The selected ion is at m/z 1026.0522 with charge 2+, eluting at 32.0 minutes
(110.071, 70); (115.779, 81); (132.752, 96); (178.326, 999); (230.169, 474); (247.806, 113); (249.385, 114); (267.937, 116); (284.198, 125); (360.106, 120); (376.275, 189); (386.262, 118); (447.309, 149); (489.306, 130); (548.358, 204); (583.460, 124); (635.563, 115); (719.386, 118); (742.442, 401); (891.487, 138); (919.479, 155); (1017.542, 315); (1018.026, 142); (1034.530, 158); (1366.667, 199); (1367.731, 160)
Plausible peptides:
#1 MK(tmt)ETAENYLGHTAK(tmt), confident, 99%
PTMs: a TMT 6/10/11-plex tag on K2 and a TMT 6/10/11-plex tag on K14 | Elemental formula: C84[13C]8H149N21[15N]2O27S | Calculated monoisotopic mass: 2050.0923 Da | Bonds covered: 8 of 13 | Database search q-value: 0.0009 | Neutral mass: 2050.090 Da | Residues whose order the peaks leave open: M1-K2, E3-T4, A5-E6, N7-L9
Annotated peaks:
(110.071, 70) "H immonium"; (115.779, 81) "unknown"; (132.752, 96) "unknown"; (178.326, 999) "unknown"; (230.169, 474) "tag ion"; (247.806, 113) "unknown"; (249.385, 114) "unknown"; (267.937, 116) "unknown"; (284.198, 125) "unknown"; (360.106, 120) "unknown"; (376.275, 189) "y1"; (386.262, 118) "unknown"; (447.309, 149) "y2"; (489.306, 130) "b2"; (548.358, 204) "y3"; (583.460, 124) "unknown"; (635.563, 115) "unknown"; (719.386, 118) "b4"; (742.442, 401) "y5"; (891.487, 138) "unknown"; (919.479, 155) "b6"; (1017.542, 315) "parent-17(2+)"; (1018.026, 142) "unknown"; (1034.530, 158) "unknown"; (1366.667, 199) "b10"; (1367.731, 160) "unknown"

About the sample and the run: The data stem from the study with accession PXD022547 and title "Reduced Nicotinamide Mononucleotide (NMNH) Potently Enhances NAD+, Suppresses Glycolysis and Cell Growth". Source organism: Homo sapiens. Recorded for this sample: material: cultured cells. Proteolysis was carried out with trypsin. The mass spectrometer used was Orbitrap Fusion Lumos, with HCD as the fragmentation method.